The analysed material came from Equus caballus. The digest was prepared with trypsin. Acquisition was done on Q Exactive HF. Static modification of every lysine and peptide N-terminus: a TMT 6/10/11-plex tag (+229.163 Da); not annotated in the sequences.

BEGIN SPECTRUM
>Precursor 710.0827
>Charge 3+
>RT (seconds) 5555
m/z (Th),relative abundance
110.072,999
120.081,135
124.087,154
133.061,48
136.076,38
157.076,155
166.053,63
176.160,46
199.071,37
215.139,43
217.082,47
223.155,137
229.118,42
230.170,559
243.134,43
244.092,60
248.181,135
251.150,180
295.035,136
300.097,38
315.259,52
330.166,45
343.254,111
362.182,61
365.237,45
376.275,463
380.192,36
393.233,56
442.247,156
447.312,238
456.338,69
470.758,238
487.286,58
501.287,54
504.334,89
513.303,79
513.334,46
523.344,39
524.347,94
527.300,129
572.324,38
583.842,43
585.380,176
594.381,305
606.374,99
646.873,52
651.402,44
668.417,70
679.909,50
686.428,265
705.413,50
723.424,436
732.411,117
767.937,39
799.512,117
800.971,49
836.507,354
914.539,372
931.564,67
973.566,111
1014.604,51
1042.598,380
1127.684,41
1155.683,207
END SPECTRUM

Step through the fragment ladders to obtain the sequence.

Precursor neutral mass is 2127.226 Da (m/z 710.0827, charge state 3+).

y ions in order from the C-terminus, measured from water plus a proton (19.018):
y1 376.275: +357.257 = K(+229.16)
y2 447.312: +71.037 = A
y3 594.381: +147.069 = F
y4 723.424: +129.043 = E
y5 836.507: +113.083 = L/I
y6 973.566: +137.059 = H
Spacing between the final y ion and MH+: 1154.67 = a stretch of undetermined residues

In the b series, reading runs from the N-terminus and begins at a proton (1.007):
b1 343.254: +342.247 = L/I with the terminal +229.16
b2 456.338: +113.084 = L/I
b3 585.380: +129.042 = E
b4 686.428: +101.048 = T
b5 799.512: +113.084 = L/I
b6 914.539: +115.027 = D
b7 1042.598: +128.059 = Q
b8 1155.683: +113.085 = L/I

The spectrum matches LLETIDQLHLEFAK, whose calculated mass is 2127.235 Da. Note that the steps do not separate L from I.

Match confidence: very high, 99%
Fragment ions:
imm. H 110.072
imm. F 120.081
TI internal 215.139
LH-CO internal 223.155
ID internal 229.118
cleaved tag 230.170
LE internal 243.134
DQ internal 244.092
LH internal 251.150
a1+ 315.259
TID internal 330.166
b1+ 343.254
HLE-H2O internal 362.182
y1+ 376.275
HLE internal 380.192
y2+ 447.312
b2+ 456.338
y6++ 487.286
b3+ 585.380
y3+ 594.381
b9++ 646.873
b4-H2O+ 668.417
b4+ 686.428
y4-H2O+ 705.413
y4+ 723.424
b11++ 767.937
b5+ 799.512
y5+ 836.507
b6+ 914.539
y6+ 973.566
a7+ 1014.604
b7+ 1042.598
a8+ 1127.684
b8+ 1155.683